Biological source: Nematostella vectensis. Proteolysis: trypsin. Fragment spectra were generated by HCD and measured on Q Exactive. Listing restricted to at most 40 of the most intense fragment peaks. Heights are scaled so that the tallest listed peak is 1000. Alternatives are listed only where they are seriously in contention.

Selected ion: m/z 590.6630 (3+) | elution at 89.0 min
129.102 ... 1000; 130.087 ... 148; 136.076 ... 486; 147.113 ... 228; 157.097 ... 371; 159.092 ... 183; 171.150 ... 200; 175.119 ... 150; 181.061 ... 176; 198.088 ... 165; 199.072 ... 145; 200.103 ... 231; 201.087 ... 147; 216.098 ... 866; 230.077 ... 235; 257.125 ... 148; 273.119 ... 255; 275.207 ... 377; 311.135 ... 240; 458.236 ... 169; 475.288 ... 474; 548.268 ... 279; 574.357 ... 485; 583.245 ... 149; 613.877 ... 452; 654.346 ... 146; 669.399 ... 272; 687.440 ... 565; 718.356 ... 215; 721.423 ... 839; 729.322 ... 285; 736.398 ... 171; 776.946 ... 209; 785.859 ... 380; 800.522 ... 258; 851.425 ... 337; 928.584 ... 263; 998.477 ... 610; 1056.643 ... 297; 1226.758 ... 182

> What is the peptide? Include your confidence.
(ac)-ASQSQGIQQLLVAEKK [99%]

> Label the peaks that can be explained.
y1 (147.113), y2 (275.207), y4 (475.288), y5 (574.357), y6 (687.440), y7 (800.522), y8 (928.584), y9 (1056.643), y11 (1226.758), y11++ (613.877), y13++ (721.423), b2 (201.087), y1-H2O (129.102), y1-NH3 (130.087), y12-NH3++ (669.399), y14-NH3++ (776.946), b3-H2O (311.135), b6-H2O (583.245), internal-SQ-H2O (198.088), internal-SQ (216.098), internal-QQ (257.125), internal-SQG (273.119)

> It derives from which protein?
V-type proton ATPase subunit G (NEMVEDRAFT_v1g191954, A7SP62), residues 2 to 17.

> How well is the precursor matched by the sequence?
Theoretical m/z 590.6634; mass error -0.6 ppm.